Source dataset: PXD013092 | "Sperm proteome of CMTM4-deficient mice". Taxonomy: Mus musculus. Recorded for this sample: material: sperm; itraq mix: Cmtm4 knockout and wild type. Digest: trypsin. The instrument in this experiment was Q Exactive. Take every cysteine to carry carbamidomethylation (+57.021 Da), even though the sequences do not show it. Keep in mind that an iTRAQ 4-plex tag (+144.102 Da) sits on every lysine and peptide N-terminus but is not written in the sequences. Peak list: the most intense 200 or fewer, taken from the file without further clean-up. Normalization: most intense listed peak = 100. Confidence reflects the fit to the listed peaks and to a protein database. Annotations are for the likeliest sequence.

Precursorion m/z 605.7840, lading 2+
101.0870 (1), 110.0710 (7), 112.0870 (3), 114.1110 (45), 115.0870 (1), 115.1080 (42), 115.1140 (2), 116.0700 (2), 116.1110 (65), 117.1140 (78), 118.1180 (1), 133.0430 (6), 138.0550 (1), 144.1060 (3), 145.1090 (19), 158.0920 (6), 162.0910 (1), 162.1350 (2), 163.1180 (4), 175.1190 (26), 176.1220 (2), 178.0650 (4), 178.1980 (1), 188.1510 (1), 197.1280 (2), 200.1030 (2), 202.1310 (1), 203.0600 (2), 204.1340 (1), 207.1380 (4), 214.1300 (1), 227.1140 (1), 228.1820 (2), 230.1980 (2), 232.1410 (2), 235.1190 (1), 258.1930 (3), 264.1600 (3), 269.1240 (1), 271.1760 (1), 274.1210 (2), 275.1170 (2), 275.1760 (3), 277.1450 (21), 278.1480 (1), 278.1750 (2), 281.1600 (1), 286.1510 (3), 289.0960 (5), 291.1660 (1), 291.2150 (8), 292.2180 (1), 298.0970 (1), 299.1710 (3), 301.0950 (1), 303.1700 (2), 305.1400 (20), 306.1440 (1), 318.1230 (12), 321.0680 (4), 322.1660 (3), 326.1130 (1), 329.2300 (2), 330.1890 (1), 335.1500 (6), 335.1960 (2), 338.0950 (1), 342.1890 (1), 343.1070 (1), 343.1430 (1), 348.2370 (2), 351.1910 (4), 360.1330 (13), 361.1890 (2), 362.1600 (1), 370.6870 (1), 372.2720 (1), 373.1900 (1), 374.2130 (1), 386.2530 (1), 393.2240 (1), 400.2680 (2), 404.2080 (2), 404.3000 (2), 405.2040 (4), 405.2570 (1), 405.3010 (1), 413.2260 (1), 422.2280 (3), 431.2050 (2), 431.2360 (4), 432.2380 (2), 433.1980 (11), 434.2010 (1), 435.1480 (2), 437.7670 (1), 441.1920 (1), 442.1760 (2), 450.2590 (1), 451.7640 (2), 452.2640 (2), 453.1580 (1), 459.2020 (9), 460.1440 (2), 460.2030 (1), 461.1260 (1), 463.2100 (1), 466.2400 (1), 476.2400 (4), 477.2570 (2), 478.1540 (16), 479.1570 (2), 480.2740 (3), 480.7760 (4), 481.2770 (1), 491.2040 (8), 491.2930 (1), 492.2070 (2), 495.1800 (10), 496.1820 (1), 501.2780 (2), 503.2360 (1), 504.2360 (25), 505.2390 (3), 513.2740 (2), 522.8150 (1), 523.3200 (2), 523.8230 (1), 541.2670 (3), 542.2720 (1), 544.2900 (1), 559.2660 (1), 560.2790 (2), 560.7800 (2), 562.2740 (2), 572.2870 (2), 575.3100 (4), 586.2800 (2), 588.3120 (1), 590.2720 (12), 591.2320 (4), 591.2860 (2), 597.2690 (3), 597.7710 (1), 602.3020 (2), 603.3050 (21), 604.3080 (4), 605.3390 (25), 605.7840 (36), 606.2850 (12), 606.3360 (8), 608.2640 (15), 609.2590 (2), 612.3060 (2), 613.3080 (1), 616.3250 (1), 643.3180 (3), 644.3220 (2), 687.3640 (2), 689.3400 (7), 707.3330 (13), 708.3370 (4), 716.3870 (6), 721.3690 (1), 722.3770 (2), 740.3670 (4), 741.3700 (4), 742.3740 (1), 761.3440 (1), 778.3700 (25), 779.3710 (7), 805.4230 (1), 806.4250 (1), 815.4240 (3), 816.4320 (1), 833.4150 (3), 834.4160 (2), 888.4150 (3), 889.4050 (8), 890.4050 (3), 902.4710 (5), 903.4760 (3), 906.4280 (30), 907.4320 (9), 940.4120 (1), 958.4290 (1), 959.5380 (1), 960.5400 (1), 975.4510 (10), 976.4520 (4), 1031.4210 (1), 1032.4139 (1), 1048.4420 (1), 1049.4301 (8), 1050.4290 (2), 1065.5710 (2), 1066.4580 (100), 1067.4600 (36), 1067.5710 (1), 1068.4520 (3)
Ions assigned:
112.0870,imm(R-NH3)
114.1110,reporter
115.1080,reporter
115.1140,reporter
116.1110,reporter
117.1140,reporter
118.1180,reporter iso1
133.0430,imm(C(cam))
145.1090,cleaved tag
158.0920,y1-NH3
175.1190,y1
176.1220,y1 iso1
200.1030,internal QA
274.1210,internal IC
277.1450,a1
278.1480,a1 iso1
299.1710,internal QAV
305.1400,b1
306.1440,b1 iso1
318.1230,y2-NH3
321.0680,internal CC
335.1500,y2
373.1900,internal VIC
405.2040,a2
433.1980,b2
434.2010,b2 iso1
476.2400,a3
478.1540,y3-NH3
479.1570,y3-NH3 iso1
495.1800,y3
496.1820,y3 iso1
504.2360,b3
505.2390,b3 iso1
575.3100,a4
586.2800,b4-NH3
591.2320,y4-NH3
597.2690,p-NH3^2
597.7710,p-NH3^2 iso1
603.3050,b4
604.3080,b4 iso1
605.7840,p^2
606.2850,p^2 iso1
608.2640,y4
707.3330,y5
708.3370,y5 iso1
716.3870,b5
761.3440,y6-NH3
778.3700,y6
779.3710,y6 iso1
889.4050,y7-NH3
890.4050,y7-NH3 iso1
906.4280,y7
907.4320,y7 iso1
Candidates: {"CQAVICCR": 0.99}
PTMs: only the fixed ones
Chemical formula: C44[13C]3H83N16[15N]O14S3
Backbone bonds with an ion: 7 of 7
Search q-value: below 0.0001
Order taken from the database: none